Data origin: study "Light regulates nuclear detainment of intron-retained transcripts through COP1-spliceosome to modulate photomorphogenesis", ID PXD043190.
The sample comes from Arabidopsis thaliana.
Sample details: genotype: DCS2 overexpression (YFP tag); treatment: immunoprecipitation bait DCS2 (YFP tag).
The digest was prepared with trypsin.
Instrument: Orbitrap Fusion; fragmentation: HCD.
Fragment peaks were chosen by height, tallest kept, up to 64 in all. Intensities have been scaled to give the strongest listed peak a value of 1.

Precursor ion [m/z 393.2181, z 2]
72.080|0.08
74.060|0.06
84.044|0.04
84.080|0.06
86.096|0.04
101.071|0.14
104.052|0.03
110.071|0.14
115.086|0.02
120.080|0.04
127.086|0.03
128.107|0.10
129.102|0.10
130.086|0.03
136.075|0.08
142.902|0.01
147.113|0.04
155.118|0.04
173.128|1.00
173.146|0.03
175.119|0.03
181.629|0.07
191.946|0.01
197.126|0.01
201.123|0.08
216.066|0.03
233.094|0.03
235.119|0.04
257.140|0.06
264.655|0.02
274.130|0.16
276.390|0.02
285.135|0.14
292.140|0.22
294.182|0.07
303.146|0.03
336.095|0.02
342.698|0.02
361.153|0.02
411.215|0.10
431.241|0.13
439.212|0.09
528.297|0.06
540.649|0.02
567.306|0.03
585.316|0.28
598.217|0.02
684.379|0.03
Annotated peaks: y1 at 147.113, y2 at 294.182, y3 at 431.241, y4 at 528.297, y4^2 at 264.655, y5 at 585.316, y6 at 684.379, y6^2 at 342.698, b2 at 201.123, y1-H2O at 129.102, y1-NH3 at 130.086, a1 at 74.060, a2 at 173.128, int. PH at 235.119, int. HF-CO at 257.140, int. HF at 285.135, int. GPH at 292.140, int. GPHF at 439.212, V immonium at 72.080, K-NH3 immonium at 84.080, H immonium at 110.071, F immonium at 120.080
Best candidate: TVGPHFK, almost certain, 99%
Modified residues: none | Elemental formula: C37H56N10O9 | Calculated monoisotopic mass: 784.4232 Da | Mass error: -1.9 ppm | Measured neutral mass: 784.422 Da | Residues the ladder does not order: none